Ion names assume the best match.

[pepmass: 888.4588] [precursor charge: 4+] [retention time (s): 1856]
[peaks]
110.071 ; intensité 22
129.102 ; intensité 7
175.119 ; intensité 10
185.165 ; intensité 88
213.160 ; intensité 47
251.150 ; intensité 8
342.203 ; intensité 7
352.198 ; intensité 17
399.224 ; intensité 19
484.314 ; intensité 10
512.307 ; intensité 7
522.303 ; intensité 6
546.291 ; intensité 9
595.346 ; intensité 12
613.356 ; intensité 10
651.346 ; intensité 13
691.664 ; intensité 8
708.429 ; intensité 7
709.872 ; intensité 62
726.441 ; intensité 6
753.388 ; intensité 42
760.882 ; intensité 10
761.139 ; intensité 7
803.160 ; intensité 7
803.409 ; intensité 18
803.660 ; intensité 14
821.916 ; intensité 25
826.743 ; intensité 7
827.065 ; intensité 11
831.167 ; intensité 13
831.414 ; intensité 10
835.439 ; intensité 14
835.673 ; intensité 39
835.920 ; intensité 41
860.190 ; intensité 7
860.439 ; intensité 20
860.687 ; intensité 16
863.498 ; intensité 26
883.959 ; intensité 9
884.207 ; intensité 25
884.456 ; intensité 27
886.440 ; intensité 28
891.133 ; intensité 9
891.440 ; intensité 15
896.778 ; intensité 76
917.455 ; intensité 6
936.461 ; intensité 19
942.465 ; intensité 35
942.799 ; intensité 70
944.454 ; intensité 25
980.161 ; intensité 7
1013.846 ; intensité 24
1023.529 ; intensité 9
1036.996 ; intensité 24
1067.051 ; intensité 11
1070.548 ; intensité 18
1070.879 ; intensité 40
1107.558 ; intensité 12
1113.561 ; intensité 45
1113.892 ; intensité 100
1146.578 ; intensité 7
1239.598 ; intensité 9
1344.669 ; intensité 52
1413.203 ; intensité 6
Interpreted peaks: y(1) 175.119, y(9)++ 546.291, y(12)++ 709.872, y(13)++ 753.388, y(14)++ 821.916, y(15)++ 886.440, y(17)++ 1036.996, y(17)+++ 691.664, y(20)++ 1239.598, y(20)+++ 826.743, y(22)++ 1344.669, y(22)+++ 896.778, y(23)++ 1413.203, y(23)+++ 942.465, y(24)+++ 980.161, y(25)+++ 1013.846, y(27)+++ 1070.548, y(27)++++ 803.160, y(28)+++ 1113.561, y(29)+++ 1146.578, y(29)++++ 860.190, b(2) 213.160, b(3) 342.203, b(4) 399.224, b(5) 512.307, b(6) 613.356, b(7) 726.441, b(8) 863.498, b(17)++ 1023.529, b(18)++ 1067.051, b(6)-H2O 595.346, b(7)-H2O 708.429, a(2) 185.165, a(5) 484.314, precursor-H2O++++ 883.959, precursor-NH3++++ 884.207, internal LH 251.150, internal TLH 352.198, H immonium 110.071, y(27)++++ isotope 803.409, y(27)++++ 2nd isotope 803.660, y(29)++++ isotope 860.439, y(29)++++ 2nd isotope 860.687, precursor-NH3++++ isotope 884.456, y(23)+++ isotope 942.799, y(27)+++ isotope 1070.879, y(28)+++ isotope 1113.892
Hits:
  LVEGITLHPIYNKWDEHSPVMPAGQFPYRR [0.98]
Modifications: none; Chemical formula: C164H244N44O43S; Monoisotopic mass: 3549.7980 Da; Error: +2.3 ppm; Explained intensity: 82%; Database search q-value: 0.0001; Species: Akkermansia muciniphila; Residues whose order the peaks leave open: P9-I10, Y11-K13, W14-D15, P19-M21, P22-R29

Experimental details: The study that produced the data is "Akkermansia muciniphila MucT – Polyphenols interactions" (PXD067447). Organism(s): Akkermansia muciniphila ATCC BAA-835. The sample: strain: MucT (ATCC BAA-835); material: cells; medium: basal medium; treatment: vehicle control; time: 21 h. Proteins were proteolysed with trypsin. Acquisition details: instrument Orbitrap Exploris 480, fragmentation HCD.